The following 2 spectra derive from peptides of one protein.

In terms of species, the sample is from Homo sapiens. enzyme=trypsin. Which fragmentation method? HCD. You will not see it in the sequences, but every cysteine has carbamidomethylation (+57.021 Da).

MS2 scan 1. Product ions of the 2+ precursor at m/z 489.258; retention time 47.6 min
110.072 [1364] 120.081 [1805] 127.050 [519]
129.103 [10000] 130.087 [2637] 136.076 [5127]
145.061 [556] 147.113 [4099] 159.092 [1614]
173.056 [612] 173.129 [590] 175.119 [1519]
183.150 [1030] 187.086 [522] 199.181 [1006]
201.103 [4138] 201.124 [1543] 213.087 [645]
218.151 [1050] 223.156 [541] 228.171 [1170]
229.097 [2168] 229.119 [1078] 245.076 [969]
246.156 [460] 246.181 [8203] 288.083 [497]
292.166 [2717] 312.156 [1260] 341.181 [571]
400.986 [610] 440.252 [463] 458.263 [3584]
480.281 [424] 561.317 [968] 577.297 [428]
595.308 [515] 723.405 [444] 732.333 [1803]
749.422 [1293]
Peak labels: 147.113 y1 | 246.181 y2 | 458.263 y4 | 749.422 y6 | 229.097 b1 | 732.333 b5 | 129.103 y1-H2O | 130.087 y1-NH3 | 228.171 y2-H2O | 440.252 y4-H2O | 201.103 a1 | 213.087 int(PD) | 292.166 int(YK) | 312.156 int(PDV) | 341.181 int(KPD) | 136.076 Y immonium | 159.092 W immonium
Ranking:
  [+42.0106]-WYKPDVK (almost certain, 98%)

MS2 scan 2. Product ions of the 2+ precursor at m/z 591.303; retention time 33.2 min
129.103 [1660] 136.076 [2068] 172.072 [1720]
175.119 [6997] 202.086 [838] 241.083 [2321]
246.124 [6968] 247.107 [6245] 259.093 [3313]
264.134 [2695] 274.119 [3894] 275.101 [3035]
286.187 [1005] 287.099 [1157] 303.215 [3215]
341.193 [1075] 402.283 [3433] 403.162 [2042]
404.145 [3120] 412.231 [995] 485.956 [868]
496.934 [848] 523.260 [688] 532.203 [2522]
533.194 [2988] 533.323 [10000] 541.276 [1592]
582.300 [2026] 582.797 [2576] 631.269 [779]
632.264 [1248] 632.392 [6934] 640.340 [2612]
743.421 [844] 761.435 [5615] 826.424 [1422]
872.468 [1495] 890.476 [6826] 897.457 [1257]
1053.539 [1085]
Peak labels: 175.119 y1 | 303.215 y2 | 402.283 y3 | 533.323 y4 | 632.392 y5 | 761.435 y6 | 890.476 y7 | 1053.539 y8 | 286.187 y2-NH3 | 743.421 y6-H2O | 872.468 y7-H2O | 274.119 b2-H2O | 275.101 b2-NH3 | 403.162 b3-H2O | 404.145 b3-NH3 | 532.203 b4-H2O | 533.194 b4-NH3 | 631.269 b5-H2O | 632.264 b5-NH3 | 264.134 a2 | 582.300 p-H2O++ | 241.083 int(EE-H2O) | 259.093 int(EE) | 136.076 Y immonium | 582.797 p-H2O++ 13C
Ranking:
  QYEEVMVKR (almost certain, 99%)

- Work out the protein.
  Protein Abitram (ABITRAM, Q9NX38).

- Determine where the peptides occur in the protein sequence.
  WYKPDVK (23-29), QYEEVMVKR (165-173).

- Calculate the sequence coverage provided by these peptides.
  9% of the sequence (16 out of 181 residues).